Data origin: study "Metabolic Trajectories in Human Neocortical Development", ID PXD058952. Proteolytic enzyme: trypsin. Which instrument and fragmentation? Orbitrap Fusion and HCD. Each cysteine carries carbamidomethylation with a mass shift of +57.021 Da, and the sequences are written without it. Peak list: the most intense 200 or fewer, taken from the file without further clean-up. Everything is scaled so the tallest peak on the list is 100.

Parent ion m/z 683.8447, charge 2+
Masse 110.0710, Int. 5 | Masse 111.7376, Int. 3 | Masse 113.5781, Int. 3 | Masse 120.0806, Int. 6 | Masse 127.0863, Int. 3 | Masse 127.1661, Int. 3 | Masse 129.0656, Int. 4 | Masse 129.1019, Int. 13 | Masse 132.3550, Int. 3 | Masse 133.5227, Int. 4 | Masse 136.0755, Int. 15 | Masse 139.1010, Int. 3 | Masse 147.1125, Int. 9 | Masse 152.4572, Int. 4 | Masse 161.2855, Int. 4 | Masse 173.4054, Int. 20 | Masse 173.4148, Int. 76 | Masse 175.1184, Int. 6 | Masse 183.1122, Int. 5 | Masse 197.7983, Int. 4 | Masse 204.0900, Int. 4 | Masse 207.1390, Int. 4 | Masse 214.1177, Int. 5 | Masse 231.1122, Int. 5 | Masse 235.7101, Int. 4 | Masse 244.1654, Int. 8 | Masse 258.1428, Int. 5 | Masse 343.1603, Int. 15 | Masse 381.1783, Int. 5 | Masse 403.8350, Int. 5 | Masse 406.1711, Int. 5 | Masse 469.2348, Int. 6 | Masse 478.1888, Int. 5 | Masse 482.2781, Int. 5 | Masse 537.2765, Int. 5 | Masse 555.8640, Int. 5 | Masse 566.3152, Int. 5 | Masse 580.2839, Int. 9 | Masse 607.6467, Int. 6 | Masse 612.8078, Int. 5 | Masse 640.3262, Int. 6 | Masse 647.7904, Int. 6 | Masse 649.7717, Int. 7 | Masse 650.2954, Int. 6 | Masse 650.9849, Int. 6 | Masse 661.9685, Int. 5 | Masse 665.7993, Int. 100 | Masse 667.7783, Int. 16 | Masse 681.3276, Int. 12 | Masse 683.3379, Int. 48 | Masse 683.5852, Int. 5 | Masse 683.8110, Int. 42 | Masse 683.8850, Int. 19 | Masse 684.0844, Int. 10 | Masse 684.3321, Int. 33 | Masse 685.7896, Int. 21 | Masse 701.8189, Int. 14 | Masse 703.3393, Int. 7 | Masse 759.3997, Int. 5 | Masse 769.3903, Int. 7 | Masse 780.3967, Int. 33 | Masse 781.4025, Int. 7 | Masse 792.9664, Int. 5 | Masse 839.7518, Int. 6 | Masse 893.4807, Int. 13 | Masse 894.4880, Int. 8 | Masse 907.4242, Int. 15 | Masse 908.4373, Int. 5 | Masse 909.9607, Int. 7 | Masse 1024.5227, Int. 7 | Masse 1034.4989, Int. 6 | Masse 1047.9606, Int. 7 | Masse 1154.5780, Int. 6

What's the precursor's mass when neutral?
Neutral mass: 1365.675 Da; formula: (m/z − 1.00728) × 2.

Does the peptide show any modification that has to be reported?
No, nothing to report.

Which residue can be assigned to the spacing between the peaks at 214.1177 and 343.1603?
The gap comes to 129.0426. The residue that fits is glutamate (E), residue mass 129.0426.

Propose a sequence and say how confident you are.
VNEMIVTGQYGR - very high

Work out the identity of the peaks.
immonium Y 136.0755
y1 175.1184
b2 214.1177
b3 343.1603
y5 580.2839
y6 681.3276
b7-H2O 769.3903
y7 780.3967
y7+i 781.4025
y8 893.4807
y8+i 894.4880
y9 1024.5227

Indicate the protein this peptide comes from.
Large ribosomal subunit protein bL21m (MRPL21, Q7Z2W9), residues 83 to 94.

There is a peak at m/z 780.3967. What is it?
The ion y7 accounts for m/z 780.3967: the last 7 residues (VTGQYGR), charge 1+.

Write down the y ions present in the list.
y1, y5, y6, y7, y8 and y9.